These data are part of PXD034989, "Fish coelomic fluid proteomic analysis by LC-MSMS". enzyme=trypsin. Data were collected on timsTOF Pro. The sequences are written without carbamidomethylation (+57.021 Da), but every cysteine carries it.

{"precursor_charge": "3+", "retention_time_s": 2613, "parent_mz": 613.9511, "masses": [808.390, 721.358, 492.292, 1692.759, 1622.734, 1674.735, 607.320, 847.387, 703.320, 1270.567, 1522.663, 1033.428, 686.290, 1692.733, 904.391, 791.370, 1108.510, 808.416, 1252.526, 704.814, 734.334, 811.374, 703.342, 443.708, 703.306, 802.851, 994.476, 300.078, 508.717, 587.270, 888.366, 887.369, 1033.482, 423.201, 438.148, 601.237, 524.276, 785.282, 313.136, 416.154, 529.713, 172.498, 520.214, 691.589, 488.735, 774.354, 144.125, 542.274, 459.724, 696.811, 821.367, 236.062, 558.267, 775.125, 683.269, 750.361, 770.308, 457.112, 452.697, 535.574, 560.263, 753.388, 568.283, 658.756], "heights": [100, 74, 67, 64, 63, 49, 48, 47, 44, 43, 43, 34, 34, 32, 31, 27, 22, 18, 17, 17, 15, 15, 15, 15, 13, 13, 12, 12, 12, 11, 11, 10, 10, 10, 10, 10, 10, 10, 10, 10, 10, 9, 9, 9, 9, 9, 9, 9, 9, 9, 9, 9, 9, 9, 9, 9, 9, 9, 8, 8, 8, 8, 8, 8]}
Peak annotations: {"y(4)": 492.292, "y(5) +D": 607.320, "y(6) +N": 721.358, "y(7) +S": 808.390, "y(11)": 1270.567, "y(13) +DH": 1522.663, "y(14)^2+ +V": 811.374, "y(15) +A": 1692.759, "b(7)": 847.387, "b(8) +G": 904.391, "b(8)^2+": 452.697, "y(6)-18": 703.342, "y(7)-17": 791.370, "y(8)-18^2+": 459.724, "y(9)-17^2+": 488.735, "y(14)-17^2+": 802.851, "y(15)-18": 1674.735, "b(8)-17": 887.369, "internal DHY": 416.154, "b(8)-17 M+1": 888.366}
Rank 1: FAVDHYNGQSNDAFVR
Certainty: 0.99
Monoisotopic mass: 1838.8336 Da | Error: -1.2 ppm | Intensity explained: 53% | Bond coverage: 10 of 15 | From protein: Cystatin (P35481) | Location: 41-56 | Order taken from the database: D4-H5, Y6-N7, A13-R16